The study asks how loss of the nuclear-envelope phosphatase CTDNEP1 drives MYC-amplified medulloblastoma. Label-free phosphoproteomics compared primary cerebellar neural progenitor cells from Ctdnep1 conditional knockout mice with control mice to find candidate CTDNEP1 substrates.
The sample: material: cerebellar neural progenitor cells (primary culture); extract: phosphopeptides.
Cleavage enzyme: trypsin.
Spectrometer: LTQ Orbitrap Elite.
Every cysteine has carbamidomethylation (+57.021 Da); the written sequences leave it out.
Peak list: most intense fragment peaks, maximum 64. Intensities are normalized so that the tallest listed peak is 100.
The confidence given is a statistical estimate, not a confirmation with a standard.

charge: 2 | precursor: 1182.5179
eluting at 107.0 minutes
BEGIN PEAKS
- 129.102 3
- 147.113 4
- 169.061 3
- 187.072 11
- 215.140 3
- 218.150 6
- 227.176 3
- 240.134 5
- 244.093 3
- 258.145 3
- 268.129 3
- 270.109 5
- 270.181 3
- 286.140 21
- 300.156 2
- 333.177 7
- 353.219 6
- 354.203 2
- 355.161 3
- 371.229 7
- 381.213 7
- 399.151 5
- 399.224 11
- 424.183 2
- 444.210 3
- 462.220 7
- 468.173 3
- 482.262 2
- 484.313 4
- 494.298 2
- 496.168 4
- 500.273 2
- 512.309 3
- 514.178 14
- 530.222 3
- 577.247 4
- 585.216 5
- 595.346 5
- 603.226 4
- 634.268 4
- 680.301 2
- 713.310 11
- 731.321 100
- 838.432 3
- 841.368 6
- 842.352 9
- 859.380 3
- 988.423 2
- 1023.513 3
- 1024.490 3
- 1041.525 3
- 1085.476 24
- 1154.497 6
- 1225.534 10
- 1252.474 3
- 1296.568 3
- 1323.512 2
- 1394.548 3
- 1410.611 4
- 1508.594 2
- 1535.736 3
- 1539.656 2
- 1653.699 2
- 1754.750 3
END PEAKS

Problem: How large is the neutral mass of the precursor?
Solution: Take the m/z, subtract 1.00728, multiply what remains by 2, and you get 2363.021 Da.

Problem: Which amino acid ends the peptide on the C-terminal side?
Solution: Lysine [K].

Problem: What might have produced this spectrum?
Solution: EGVILTNENAAS(+79.97)PEQPGDEDAK [99%]

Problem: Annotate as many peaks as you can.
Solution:
| m/z | ion |
|---|---|
| 147.113 | y1 +K |
| 218.150 | y2 +A |
| 333.177 | y3 +D |
| 462.220 | y4 +E |
| 577.247 | y5 +D |
| 634.268 | y6 +G |
| 731.321 | y7 +P |
| 859.380 | y8 +Q |
| 988.423 | y9 +E |
| 1085.476 | y10 +P |
| 1252.474 | y11 +S(+79.97) |
| 1323.512 | y12 +A |
| 1394.548 | y13 +A |
| 1508.594 | y14 +N |
| 187.072 | b2 +EG |
| 286.140 | b3 +V |
| 399.224 | b4 +I |
| 512.309 | b5 +L |
| 1041.525 | b10 |
| 129.102 | y1-H2O |
| 444.210 | y4-H2O |
| 713.310 | y7-H2O |
| 841.368 | y8-H2O |
| 842.352 | y8-NH3 |
| 1154.497 | y11-H3PO4 |
| 1225.534 | y12-H3PO4 |
| 1296.568 | y13-H3PO4 |
| 1410.611 | y14-H3PO4 |
| 1539.656 | y15-H3PO4 |
| 1653.699 | y16-H3PO4 |
| 1754.750 | y17-H3PO4 |
| 169.061 | b2-H2O |
| 268.129 | b3-H2O |
| 381.213 | b4-H2O |
| 494.298 | b5-H2O |
| 595.346 | b6-H2O |
| 838.432 | b8-H2O |
| 1023.513 | b10-H2O |
| 1024.490 | b10-NH3 |
| 1535.736 | b15-H3PO4 |
| 258.145 | a3 |
| 371.229 | a4 |
| 484.313 | a5 |
| 215.140 | int(LT) |
| 227.176 | int(IL) |
| 244.093 | int(NE) |
| 270.109 | int(PGD) |
| 270.181 | int(GVI) |
| 355.161 | int(PEQ) |
| 399.151 | int(PGDE) |
| 514.178 | int(PGDED) |
| 585.216 | int(PGDEDA) |

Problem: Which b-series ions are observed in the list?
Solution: b2, b3, b4, b5 and b10.

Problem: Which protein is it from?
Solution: RNA cytosine C(5)-methyltransferase NSUN2 (Nsun2, Q1HFZ0), residues 712 to 733.

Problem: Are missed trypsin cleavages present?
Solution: No site was missed.

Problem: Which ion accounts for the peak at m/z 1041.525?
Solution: The m/z 1041.525 peak is b10, meaning the first 10 residues (EGVILTNENA), charge 1+.